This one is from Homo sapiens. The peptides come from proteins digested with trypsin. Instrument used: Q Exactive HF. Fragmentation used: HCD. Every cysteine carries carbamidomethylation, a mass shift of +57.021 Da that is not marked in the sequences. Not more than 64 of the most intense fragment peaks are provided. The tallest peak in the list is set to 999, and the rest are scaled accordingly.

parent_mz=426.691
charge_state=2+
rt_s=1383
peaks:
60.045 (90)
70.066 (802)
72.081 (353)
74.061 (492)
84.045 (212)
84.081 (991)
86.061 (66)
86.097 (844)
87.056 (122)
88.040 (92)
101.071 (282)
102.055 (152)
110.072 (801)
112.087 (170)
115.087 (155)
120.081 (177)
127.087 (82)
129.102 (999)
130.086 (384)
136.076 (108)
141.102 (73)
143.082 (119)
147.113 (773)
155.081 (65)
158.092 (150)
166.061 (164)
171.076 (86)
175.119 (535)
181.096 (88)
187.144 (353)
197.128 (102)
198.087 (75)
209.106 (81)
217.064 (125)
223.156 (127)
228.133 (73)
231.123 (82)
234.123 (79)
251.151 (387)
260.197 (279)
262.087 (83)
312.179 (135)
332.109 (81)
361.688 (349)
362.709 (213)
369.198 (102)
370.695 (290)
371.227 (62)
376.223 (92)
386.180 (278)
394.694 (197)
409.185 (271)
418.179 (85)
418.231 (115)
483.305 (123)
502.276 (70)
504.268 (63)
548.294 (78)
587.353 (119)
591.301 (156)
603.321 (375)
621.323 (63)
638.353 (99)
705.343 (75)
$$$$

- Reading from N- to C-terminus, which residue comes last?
  Lysine (K).

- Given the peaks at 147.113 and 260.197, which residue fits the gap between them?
  gap=113.084; residue=leucine or isoleucine (L/I); residue mass=113.084

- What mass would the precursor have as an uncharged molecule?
  851.367 Da, calculated as (m/z − 1.00728) × 2.

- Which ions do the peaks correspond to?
  60.045 S immonium
84.045 E-H2O immonium
84.081 K-NH3 immonium
86.097 L/I immonium
87.056 N immonium
88.040 D immonium
102.055 E immonium
129.102 y1-H2O
130.086 y1-NH3
147.113 y1
198.087 b2-CH4SO
260.197 y2
262.087 b2
371.227 y3-H2O
394.694 parent-CH4SO^2+
418.179 parent-NH3^2+
504.268 y4
591.301 y5
705.343 y6

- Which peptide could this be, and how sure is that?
  M[Oxidation]NSDEIK [0.99]

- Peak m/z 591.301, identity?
  The ion y5 gives the peak at m/z 591.301; it corresponds to the last 5 residues (SDEIK), charge 1+.

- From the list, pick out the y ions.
  y1, y2, y4, y5 and y6.